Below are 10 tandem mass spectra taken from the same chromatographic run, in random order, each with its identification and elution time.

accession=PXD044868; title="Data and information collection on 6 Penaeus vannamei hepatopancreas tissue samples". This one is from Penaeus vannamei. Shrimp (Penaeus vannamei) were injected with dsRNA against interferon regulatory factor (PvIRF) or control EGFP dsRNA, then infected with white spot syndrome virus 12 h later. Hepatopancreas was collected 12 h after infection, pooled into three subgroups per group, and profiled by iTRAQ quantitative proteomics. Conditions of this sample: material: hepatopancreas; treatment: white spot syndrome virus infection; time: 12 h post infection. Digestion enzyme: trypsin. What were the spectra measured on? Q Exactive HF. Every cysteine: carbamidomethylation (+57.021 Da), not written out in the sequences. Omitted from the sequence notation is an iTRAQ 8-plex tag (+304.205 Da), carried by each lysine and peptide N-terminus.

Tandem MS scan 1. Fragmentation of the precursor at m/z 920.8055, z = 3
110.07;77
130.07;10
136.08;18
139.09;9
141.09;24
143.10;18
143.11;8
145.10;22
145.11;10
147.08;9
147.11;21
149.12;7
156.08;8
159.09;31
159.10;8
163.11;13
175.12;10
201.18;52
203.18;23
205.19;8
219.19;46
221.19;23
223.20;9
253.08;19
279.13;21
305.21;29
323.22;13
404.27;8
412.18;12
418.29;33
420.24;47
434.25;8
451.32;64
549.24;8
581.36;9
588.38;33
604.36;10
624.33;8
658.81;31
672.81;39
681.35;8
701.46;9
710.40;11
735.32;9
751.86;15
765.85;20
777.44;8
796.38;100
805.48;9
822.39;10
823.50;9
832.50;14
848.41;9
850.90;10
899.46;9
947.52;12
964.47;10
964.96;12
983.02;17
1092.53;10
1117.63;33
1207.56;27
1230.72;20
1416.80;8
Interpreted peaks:
- 451.32: y1
- 588.38: y2
- 701.46: y3
- 832.50: y4
- 947.52: y5
- 1117.63: y7
- 1230.72: y8
- 1416.80: y9
- 777.44: y10^2
- 983.02: y14^2
- 420.24: b1
- 624.33: b3
- 681.35: b4
- 796.38: b5
- 964.47: b7
- 1092.53: b8
- 1207.56: b9
- 672.81: b10^2
- 765.85: b11^2
- 822.39: b12^2
- 850.90: b13^2
- 964.96: b15^2
- 412.18: internal DPAQ
- 549.24: internal PAQDH
- 735.32: internal PAQDHW
- 110.07: immonium H
- 159.09: immonium W
Ranking:
- DGFGDPAQDHWIGLDMLHK (prob. 99%)
Retention time: 48.7 min

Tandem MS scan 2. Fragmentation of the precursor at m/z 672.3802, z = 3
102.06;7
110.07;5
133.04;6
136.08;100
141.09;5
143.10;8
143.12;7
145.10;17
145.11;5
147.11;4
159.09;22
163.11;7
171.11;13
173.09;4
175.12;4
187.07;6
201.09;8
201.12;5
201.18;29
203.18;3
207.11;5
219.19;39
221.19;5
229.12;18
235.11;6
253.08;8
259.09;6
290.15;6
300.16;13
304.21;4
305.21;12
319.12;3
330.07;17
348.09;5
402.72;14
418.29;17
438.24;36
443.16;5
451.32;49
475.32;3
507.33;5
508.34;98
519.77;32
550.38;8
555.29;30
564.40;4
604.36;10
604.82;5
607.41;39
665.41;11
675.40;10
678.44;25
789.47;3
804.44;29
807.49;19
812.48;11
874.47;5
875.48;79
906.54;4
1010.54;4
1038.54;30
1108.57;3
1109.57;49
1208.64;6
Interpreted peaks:
- 451.32: y1
- 508.34: y2
- 607.41: y3
- 304.21: y3^2
- 678.44: y4
- 807.49: y5
- 418.29: b1
- 475.32: b2
- 604.36: b3
- 675.40: b4
- 804.44: b5
- 875.48: b6
- 1038.54: b7
- 1109.57: b8
- 1208.64: b9
- 1010.54: a7
- 171.11: internal AV
- 173.09: internal EA-CO
- 187.07: internal GE
- 201.09: internal EA
- 201.12: internal VE-CO
- 207.11: internal AY-CO
- 229.12: internal VE
- 235.11: internal AY
- 300.16: internal AVE
- 102.06: immonium E
- 136.08: immonium Y
- 305.21: cleaved tag
Ranking:
- IGEAEAYAVEAVGK (prob. 99%)
Retention time: 51.1 min

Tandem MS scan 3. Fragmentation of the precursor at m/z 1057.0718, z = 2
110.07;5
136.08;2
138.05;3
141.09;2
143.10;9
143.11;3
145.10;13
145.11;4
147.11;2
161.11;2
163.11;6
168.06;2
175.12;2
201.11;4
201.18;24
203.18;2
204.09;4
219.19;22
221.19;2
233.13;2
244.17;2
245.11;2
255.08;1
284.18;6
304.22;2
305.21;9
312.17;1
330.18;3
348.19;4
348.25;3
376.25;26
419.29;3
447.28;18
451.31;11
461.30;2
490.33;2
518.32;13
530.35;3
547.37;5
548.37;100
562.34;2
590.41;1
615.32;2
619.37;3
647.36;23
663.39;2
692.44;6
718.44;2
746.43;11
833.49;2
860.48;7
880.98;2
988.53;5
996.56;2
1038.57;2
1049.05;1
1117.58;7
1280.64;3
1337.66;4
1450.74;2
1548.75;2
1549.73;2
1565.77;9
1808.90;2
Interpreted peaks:
- 451.31: y1
- 548.37: y2
- 663.39: y3
- 833.49: y5
- 996.56: y6
- 376.25: b1
- 447.28: b2
- 518.32: b3
- 647.36: b4
- 746.43: b5
- 860.48: b6
- 988.53: b7
- 1117.58: b8
- 1280.64: b9
- 1337.66: b10
- 1450.74: b11
- 1565.77: b12
- 530.35: y2-H2O
- 1548.75: b12-NH3
- 348.25: a1
- 419.29: a2
- 490.33: a3
- 619.37: a4
- 718.44: a5
- 136.08: immonium Y
- 305.21: cleaved tag
Ranking:
- AAAEVNQEYGLDPK (prob. 99%)
Retention time: 34.5 min

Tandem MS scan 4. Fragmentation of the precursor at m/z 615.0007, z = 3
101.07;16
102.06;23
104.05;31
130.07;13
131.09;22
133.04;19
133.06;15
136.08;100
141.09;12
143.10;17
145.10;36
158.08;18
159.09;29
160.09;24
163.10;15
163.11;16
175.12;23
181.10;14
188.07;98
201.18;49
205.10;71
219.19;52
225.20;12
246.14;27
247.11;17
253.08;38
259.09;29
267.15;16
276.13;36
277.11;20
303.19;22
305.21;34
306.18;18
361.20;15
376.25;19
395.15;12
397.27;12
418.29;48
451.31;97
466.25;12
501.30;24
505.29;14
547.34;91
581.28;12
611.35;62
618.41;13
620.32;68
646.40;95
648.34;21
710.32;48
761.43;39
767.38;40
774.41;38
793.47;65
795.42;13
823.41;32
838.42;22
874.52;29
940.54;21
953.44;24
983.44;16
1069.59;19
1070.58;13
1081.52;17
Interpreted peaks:
- 451.31: y1
- 611.35: y2
- 306.18: y2^2
- 774.41: y3
- 418.29: b1
- 547.34: b2
- 646.40: b3
- 793.47: b4
- 940.54: b5
- 1069.59: b6
- 618.41: a3
- 102.06: immonium E
- 133.04: immonium C(cam)
- 136.08: immonium Y
Ranking:
- LEVFFEYCK (prob. 99%)
Retention time: 55.1 min

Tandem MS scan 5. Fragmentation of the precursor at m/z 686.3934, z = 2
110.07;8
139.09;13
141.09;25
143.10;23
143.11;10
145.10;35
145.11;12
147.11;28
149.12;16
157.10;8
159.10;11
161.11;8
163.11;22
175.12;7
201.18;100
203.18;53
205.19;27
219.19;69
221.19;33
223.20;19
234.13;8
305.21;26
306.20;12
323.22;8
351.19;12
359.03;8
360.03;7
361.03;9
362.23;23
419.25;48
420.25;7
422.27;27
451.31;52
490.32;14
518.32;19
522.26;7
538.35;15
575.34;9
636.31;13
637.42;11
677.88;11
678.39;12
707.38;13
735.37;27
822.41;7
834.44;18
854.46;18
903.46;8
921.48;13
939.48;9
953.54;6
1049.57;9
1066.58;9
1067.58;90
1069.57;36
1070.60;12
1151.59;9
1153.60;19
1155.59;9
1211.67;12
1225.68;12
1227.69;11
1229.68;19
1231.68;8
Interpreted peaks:
- 451.31: y1
- 538.35: y2
- 637.42: y3
- 362.23: b1
- 522.26: b2
- 636.31: b4
- 735.37: b5
- 834.44: b6
- 921.48: b7
- 903.46: b7-H2O
- 707.38: a5
- 677.88: prec-NH3^2
Ranking:
- GCGGVVSK (prob. 99%)
Retention time: 21.2 min

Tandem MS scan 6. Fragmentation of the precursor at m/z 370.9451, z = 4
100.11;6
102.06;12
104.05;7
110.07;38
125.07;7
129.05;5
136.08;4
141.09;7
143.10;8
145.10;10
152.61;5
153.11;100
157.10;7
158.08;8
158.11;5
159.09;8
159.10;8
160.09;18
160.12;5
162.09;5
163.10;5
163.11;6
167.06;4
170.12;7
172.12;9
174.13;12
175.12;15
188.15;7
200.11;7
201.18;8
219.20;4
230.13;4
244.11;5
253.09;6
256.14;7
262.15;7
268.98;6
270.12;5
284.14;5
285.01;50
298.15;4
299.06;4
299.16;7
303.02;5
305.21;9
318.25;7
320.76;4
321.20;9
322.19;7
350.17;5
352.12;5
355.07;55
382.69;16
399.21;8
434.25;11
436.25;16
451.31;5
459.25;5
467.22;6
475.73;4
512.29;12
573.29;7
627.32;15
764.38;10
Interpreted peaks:
- 175.12: y1
- 262.15: y2
- 399.21: y3
- 200.11: y3^2
- 512.29: y4
- 627.32: y5
- 764.38: y6
- 382.69: y6^2
- 475.73: y7^2
- 434.25: b1
- 467.22: y7-NH3^2
- 102.06: immonium E
- 110.07: immonium H
- 159.09: immonium W
Ranking:
- EPWHDIHSR (prob. 99%)
Retention time: 24.4 min

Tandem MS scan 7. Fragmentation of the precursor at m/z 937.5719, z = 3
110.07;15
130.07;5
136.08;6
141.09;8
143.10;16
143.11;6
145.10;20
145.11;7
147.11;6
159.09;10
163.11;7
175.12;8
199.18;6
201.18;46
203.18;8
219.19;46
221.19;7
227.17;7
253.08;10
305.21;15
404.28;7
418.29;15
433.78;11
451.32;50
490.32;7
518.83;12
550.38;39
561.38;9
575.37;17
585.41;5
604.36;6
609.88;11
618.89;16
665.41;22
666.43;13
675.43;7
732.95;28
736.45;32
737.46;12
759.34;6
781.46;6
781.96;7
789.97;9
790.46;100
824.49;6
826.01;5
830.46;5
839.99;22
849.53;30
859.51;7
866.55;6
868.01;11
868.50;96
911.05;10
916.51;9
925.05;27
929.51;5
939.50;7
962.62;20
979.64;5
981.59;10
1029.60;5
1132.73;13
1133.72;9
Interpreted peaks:
- 451.32: y1
- 550.38: y2
- 665.41: y3
- 736.45: y4
- 849.53: y5
- 962.62: y6
- 1132.73: y8
- 866.55: b2
- 433.78: b2^2
- 979.64: b3
- 490.32: b3^2
- 518.83: b4^2
- 575.37: b5^2
- 618.89: b6^2
- 675.43: b7^2
- 732.95: b8^2
- 790.46: b9^2
- 839.99: b10^2
- 868.50: b11^2
- 925.05: b12^2
- 981.59: b13^2
- 609.88: b6-H2O^2
- 666.43: b7-H2O^2
- 859.51: b11-H2O^2
- 199.18: internal II-CO
- 227.17: internal II
- 305.21: cleaved tag
Ranking:
- KELGLSLDDVGIILADVK (prob. 99%)
Retention time: 55.6 min

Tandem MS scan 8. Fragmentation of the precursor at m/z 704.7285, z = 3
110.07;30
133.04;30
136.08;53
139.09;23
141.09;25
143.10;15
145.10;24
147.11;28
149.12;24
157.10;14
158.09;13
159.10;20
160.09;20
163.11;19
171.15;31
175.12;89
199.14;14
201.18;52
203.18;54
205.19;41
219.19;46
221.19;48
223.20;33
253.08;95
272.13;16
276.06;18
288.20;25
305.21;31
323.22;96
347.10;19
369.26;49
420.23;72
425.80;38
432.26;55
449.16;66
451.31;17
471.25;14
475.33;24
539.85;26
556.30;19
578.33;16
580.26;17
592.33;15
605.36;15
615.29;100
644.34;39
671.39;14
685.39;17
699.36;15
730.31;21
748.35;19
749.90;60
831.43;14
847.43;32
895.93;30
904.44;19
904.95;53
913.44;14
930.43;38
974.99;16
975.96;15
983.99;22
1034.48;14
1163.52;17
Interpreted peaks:
- 175.12: y1
- 432.26: y4
- 644.34: y6
- 1034.48: y9
- 1163.52: y10
- 369.26: b1^2
- 425.80: b2^2
- 475.33: b3^2
- 539.85: b4^2
- 685.39: b6^2
- 158.09: y1-NH3
- 133.04: immonium C(cam)
Ranking:
- KLVEMCVPDASVR (prob. 99%)
Retention time: 37.7 min

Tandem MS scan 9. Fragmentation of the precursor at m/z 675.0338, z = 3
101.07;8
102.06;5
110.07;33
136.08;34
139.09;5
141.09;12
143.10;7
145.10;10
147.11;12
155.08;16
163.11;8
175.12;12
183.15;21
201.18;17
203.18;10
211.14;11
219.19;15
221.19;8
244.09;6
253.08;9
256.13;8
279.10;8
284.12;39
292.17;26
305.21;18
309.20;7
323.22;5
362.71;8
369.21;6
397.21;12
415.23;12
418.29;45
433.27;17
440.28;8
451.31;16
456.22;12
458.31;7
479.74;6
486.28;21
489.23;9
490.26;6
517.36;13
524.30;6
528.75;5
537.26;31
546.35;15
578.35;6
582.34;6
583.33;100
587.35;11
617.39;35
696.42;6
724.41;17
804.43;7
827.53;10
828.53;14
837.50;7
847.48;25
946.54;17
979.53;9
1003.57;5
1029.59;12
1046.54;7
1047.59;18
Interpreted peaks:
- 175.12: y1
- 458.31: y4
- 587.35: y5
- 724.41: y6
- 362.71: y6^2
- 837.50: y7
- 578.35: b3
- 415.23: b5^2
- 479.74: b6^2
- 537.26: b7^2
- 1047.59: y9-H2O
- 524.30: y9-H2O^2
- 528.75: b7-NH3^2
- 102.06: immonium E
- 110.07: immonium H
Ranking:
- SVSHNEDILHEIIGR (prob. 99%)
Retention time: 44.1 min

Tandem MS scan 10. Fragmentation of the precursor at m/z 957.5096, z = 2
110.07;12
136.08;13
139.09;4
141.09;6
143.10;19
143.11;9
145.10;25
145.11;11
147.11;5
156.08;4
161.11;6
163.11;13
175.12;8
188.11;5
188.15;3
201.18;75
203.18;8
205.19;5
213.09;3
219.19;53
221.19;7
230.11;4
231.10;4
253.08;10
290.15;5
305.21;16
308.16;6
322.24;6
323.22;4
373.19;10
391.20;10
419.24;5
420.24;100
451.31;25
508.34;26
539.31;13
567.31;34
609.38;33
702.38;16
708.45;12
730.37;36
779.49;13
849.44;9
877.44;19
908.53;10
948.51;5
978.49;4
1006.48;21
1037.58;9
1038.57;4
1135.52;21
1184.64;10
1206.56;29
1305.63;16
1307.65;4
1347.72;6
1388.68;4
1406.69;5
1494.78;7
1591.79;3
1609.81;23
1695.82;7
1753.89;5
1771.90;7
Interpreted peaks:
- 451.31: y1
- 508.34: y2
- 609.38: y3
- 708.45: y4
- 779.49: y5
- 908.53: y6
- 1037.58: y7
- 1184.64: y8
- 1347.72: y9
- 1494.78: y10
- 420.24: b1
- 567.31: b2
- 730.37: b3
- 877.44: b4
- 1006.48: b5
- 1135.52: b6
- 1206.56: b7
- 1305.63: b8
- 1406.69: b9
- 1388.68: b9-H2O
- 539.31: a2
- 702.38: a3
- 849.44: a4
- 978.49: a5
- 948.51: prec-H2O^2
- 136.08: immonium Y
- 305.21: cleaved tag
Ranking:
- DFYFEEAVTGK (prob. 99%)
Retention time: 47.6 min